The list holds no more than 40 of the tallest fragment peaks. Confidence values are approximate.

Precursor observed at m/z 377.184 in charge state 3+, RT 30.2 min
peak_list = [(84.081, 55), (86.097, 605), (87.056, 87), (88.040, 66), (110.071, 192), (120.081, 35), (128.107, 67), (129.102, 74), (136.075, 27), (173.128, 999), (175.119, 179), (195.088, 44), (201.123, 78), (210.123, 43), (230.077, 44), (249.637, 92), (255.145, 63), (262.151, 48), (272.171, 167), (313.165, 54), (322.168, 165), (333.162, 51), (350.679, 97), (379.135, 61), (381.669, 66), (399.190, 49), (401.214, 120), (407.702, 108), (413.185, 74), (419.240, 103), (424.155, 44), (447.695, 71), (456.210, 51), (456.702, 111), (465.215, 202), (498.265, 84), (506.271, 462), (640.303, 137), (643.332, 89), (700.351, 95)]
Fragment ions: y1 +R (175.119), y2 +P (272.171), y3 +F (419.240), y3^2 (210.123), y4 +S (506.271), y5 +H (643.332), y5^2 (322.168), y6 +G (700.351), y6^2 (350.679), y7^2 +N (407.702), y8^2 +D (465.215), b2 +SL (201.123), y2-NH3 (255.145), y5-H2O^2 (313.165), y7-NH3^2 (399.190), y8-H2O^2 (456.210), y8-NH3^2 (456.702), a2 (173.128), GH internal (195.088), DN internal (230.077), DNGH internal (424.155), Imm-L/I (86.097), Imm-N (87.056), Imm-D (88.040), Imm-H (110.071), Imm-F (120.081)
First choice: SLDNGHSFPR
Probability correct: 99%
Modifications: none
Explained intensity: 80%
Backbone bonds with an ion: 8 of 9
Protein match: Sushi domain-containing protein 2 (SUSD2, Q9UGT4)
Location: 131-140
Organism: Homo sapiens
Precursor neutral mass: 1128.530 Da

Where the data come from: Taxonomy: Homo sapiens. The sample: material: lung tissue; clinical group: lung adenocarcinoma tumor; method: nanoLC-MS/MS, Q Exactive Plus, data-dependent, label-free. The data were collected using HCD fragmentation.